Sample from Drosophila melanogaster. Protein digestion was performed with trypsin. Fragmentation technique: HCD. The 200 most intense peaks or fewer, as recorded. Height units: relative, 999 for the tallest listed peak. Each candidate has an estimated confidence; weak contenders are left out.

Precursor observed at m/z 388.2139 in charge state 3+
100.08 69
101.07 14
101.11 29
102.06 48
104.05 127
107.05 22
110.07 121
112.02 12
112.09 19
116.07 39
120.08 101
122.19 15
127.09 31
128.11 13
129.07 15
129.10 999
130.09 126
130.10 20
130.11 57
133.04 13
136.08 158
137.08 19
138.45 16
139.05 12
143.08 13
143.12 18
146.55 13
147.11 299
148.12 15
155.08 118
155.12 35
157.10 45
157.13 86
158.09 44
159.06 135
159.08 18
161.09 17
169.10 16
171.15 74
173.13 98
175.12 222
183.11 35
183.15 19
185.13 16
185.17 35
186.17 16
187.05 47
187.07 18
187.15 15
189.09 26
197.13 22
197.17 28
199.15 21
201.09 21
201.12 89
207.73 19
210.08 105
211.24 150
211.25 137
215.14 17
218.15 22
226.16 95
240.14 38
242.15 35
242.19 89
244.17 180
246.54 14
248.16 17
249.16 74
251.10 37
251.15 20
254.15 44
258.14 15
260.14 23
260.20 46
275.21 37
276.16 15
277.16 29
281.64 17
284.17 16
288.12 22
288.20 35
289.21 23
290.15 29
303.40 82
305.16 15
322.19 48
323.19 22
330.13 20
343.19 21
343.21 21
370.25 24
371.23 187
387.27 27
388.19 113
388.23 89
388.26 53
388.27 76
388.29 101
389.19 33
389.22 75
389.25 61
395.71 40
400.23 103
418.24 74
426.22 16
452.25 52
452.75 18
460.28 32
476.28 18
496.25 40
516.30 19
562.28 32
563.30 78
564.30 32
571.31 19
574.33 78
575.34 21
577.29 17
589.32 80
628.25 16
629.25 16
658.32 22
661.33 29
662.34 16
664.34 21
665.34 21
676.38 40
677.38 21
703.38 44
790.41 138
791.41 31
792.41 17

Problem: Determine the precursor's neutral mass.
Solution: Take the m/z, subtract 1.00728, multiply what remains by 3, and you get 1161.620 Da.

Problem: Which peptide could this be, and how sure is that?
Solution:
  MKLSEGVKDR - 0.99

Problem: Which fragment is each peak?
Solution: {"101.11": "Imm-K", "102.06": "Imm-E", "104.05": "Imm-M", "112.09": "Imm-R-NH3", "158.09": "y1-NH3", "175.12": "y1", "260.14": "b2", "290.15": "y2", "343.19": "y6-H2O++", "395.71": "y7++", "400.23": "y3-H2O", "418.24": "y3", "452.25": "y8++", "452.75": "y8++ iso1", "516.30": "y9++", "574.33": "y5", "703.38": "y6", "790.41": "y7", "791.41": "y7 iso1", "792.41": "y7 iso2"}

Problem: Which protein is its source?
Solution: Mitochondrial import receptor subunit TOM7 homolog (Tom7, Q7K036), residues 1 to 10.